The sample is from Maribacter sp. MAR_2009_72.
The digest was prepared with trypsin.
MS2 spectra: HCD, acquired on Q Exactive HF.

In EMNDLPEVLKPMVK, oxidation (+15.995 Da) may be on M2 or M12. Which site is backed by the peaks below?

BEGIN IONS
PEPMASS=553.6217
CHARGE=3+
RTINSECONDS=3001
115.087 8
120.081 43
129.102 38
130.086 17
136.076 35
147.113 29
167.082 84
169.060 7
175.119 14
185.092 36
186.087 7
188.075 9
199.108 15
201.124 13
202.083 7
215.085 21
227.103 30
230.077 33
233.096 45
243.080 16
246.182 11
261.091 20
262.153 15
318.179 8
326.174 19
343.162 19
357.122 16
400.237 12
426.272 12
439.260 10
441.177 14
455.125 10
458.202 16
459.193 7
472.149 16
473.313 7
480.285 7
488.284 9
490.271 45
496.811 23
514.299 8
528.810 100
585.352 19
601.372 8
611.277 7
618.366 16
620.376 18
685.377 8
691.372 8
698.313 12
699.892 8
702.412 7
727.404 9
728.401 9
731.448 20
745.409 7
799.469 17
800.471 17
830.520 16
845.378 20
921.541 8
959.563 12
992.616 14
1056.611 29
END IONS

Localization to M12 is in line with y4+ at 490.271, y9++ at 528.810 and y9+ at 1056.611; localization to M2 is not. The peptide is EMNDLPEVLKPM[Oxidation]VK, with the modification on M12.

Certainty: confident, 99%
Marked peaks: 129.102 is y1-H2O+; 130.086 is y1-NH3+; 147.113 is y1+; 233.096 is a2+; 243.080 is b2-H2O+; 246.182 is y2+; 261.091 is b2+; 326.174 is internal-DLP; 343.162 is internal-NDL; 357.122 is b3-H2O+; 426.272 is y4-CH4SO+; 439.260 is internal-LPEV; 472.149 is b4-H2O+; 480.285 is y8++; 490.271 is y4+; 496.811 is y9-CH4SO++; 528.810 is y9++; 585.352 is y10++; 618.366 is y5+; 691.372 is y12-NH3++; 699.892 is y12++; 731.448 is y6+; 830.520 is y7+; 959.563 is y8+; 992.616 is y9-CH4SO+; 1056.611 is y9+
Probably mixed in: KVSESLTIPTIGIGGGK, charge 3, m/z 552.99; its peaks: 318.179 is y4+; 488.284 is y6+; 601.372 is y7+; 702.412 is y8+; 745.409 is b7+; 799.469 is y9+